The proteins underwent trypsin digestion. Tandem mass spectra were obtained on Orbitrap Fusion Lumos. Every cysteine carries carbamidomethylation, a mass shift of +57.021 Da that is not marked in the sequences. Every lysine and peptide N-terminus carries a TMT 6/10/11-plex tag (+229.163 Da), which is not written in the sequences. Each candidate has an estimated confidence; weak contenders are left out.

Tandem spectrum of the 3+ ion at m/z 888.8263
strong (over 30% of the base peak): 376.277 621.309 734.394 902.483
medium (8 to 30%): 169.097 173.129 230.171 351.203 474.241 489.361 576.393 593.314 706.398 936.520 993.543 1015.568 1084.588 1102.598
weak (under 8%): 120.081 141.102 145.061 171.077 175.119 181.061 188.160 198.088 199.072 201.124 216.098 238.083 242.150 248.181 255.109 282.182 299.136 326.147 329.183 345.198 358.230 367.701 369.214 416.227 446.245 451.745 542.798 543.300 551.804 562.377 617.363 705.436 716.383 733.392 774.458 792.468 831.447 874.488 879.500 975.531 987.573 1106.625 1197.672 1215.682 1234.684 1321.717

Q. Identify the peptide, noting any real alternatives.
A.
- DEFLPALSLQSGALGGSSESLK	99%

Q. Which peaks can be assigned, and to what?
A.
mz,ion
120.08,Imm-F
141.10,int(PA-CO)
145.06,int(SG)
169.10,int(PA)
173.13,int(LS-CO)
198.09,int(QS-H2O)
201.12,int(LS)
216.10,int(QS)
230.17,whole tag
242.15,int(LQ)
282.18,int(LPA)
329.18,int(SLQ)
345.20,b1
369.21,int(PALS)
376.28,y1
446.25,a2
474.24,b2
489.36,y2
576.39,y3
593.31,a3
621.31,b3
705.44,y4
706.40,a4
716.38,b4-H2O
734.39,b4
774.46,y5-H2O
792.47,y5
831.45,b5
874.49,a6
879.50,y6
902.48,b6
936.52,y7
975.53,y8-H2O
987.57,a7
993.54,y8
1015.57,b7
1084.59,b8-H2O
1102.60,b8
1106.63,y9
1197.67,b9-H2O
1215.68,b9
1234.68,y11
1321.72,y12

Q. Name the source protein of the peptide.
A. Ankyrin-2 (Ank2, Q8C8R3), residues 2148 to 2169.

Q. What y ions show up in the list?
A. y1, y2, y3, y4, y5, y6, y7, y8, y9, y11 and y12.

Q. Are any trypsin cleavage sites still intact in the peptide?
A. Missed cleavages: none.

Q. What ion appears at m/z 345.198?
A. Ion: b1. m/z: 345.198. Corresponds to the first residue (D), charge 1+.